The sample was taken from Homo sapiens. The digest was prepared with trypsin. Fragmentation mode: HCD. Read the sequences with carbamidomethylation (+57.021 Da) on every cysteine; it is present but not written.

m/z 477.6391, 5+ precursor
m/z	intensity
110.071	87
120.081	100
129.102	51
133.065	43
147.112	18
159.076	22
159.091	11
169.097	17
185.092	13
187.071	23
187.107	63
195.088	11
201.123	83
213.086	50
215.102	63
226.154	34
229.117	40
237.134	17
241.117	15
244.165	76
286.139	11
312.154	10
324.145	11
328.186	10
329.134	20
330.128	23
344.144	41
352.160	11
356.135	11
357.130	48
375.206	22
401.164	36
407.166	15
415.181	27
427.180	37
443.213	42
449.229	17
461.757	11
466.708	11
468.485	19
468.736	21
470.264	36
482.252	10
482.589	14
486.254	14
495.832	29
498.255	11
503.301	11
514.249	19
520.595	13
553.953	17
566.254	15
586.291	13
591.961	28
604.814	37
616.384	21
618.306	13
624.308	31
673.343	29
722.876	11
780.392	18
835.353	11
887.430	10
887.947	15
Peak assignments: 110.07 = imm(H), 129.10 = y_1-H2O, 147.11 = y_1, 159.08 = DA-CO internal, 159.09 = imm(W), 169.10 = AP internal, 185.09 = PD-CO internal, 187.07 = DA internal, 187.11 = a_2, 195.09 = HG internal, 201.12 = DI-CO internal, 213.09 = PD internal, 215.10 = b_2, 226.15 = y_2-H2O, 229.12 = DI internal, 237.13 = VH internal, 244.17 = y_2, 312.15 = PDV internal, 324.15 = WH internal, 328.19 = b_3, 330.13 = DVD internal, 344.14 = DID internal, 352.16 = DVH internal, 375.21 = y_3, 407.17 = HGPD internal, 415.18 = DIDA internal, 427.18 = PDVD internal, 443.21 = b_4, 449.23 = y_11³⁺, 470.26 = y_7²⁺, 482.25 = y_12³⁺, 482.59 = y_12³⁺ M+1, 486.25 = a_5, 503.30 = y_4, 514.25 = b_5, 520.60 = y_13³⁺, 591.96 = y_15³⁺, 604.81 = y_10²⁺, 616.38 = y_5, 624.31 = y_16³⁺, 673.34 = y_11²⁺, 722.88 = y_12²⁺, 780.39 = y_13²⁺, 887.43 = y_15²⁺
Suggested sequence: VDIDAPDVDVHGPDWHLKMPK, probability 0.70 / VDIN(+0.98)APDVDVHGPDWHLKMPK, probability 0.20
Neutral mass: 2383.159 Da